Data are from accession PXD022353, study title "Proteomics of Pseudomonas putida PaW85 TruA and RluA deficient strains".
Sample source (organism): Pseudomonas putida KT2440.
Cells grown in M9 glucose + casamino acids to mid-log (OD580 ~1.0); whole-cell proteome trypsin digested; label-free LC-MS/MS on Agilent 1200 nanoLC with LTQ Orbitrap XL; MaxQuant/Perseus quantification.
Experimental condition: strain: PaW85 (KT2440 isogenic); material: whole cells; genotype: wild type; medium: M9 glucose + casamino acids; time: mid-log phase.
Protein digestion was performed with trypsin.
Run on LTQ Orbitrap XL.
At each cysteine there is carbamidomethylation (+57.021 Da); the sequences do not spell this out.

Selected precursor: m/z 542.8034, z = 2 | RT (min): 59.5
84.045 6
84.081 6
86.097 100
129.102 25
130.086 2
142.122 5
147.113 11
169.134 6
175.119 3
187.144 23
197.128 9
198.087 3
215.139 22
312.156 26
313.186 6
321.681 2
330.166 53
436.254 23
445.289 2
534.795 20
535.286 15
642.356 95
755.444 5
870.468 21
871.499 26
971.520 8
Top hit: ITDLPAGAQAK
Match confidence: 99%
Modified residues: none; Chemical formula: C47H81N13O16; Monoisotopic mass: 1083.5924 Da; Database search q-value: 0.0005; Neutral mass: 1083.592 Da; Order not shown by the fragments: P5-A10
Ions assigned: 147.113 [y1] | 642.356 [y7] | 321.681 [y7++] | 755.444 [y8] | 870.468 [y9] | 971.520 [y10] | 215.139 [b2] | 330.166 [b3] | 129.102 [y1-H2O] | 130.086 [y1-NH3] | 197.128 [b2-H2O] | 312.156 [b3-H2O] | 187.144 [a2] | 84.045 [imm(Q-NH3)] | 84.081 [imm(K-NH3)] | 86.097 [imm(L/I)]